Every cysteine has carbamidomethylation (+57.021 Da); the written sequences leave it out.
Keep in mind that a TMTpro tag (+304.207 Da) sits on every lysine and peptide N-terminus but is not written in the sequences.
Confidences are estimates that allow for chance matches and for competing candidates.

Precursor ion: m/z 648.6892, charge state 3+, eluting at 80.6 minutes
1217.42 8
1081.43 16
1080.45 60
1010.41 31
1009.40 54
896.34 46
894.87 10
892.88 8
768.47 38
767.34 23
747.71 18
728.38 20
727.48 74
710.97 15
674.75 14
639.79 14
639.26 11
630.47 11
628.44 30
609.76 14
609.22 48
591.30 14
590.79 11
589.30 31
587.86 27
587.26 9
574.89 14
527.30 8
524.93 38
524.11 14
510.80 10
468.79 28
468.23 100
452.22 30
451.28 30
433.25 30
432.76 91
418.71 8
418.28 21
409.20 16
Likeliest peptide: IPIVHAIEQDDFSR 0.99
Modifications: only the fixed ones
Precursor error: +1.1 ppm
Matched intensity: 72%
Bonds covered: 10 of 13
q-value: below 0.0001
Protein match: Cytoskeleton protein RodZ-like C-terminal domain-containing protein (KY5_5879, A0A291QHA2)
Protein positions: 74-87
Species: Streptomyces formicae
Neutral mass: 1943.046 Da
Assigned peaks: 468.23 b6++ | 432.76 b5++ | 727.48 b4+ | 1080.45 y9+ | 1009.40 y8+ | 609.22 y10++ | 896.34 y7+ | 768.47 b11++ | 524.93 b7++ | 589.30 b8++ | 1010.41 y8+ 13C | 628.44 b3+ | 767.34 y6+ | 418.28 b1+ | 728.38 b4+ 13C | 1081.43 y9+ 13C | 409.20 y3+ | 710.97 b10++ | 524.11 y4+ | 639.26 y5+ | 1217.42 y10+

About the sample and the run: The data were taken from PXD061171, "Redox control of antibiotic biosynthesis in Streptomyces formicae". The sample originates from Streptomyces formicae. Digest: trypsin. MS instrument: Orbitrap Eclipse | fragmentation: CID. Expect fragment mass errors of up to 0.5 m/z.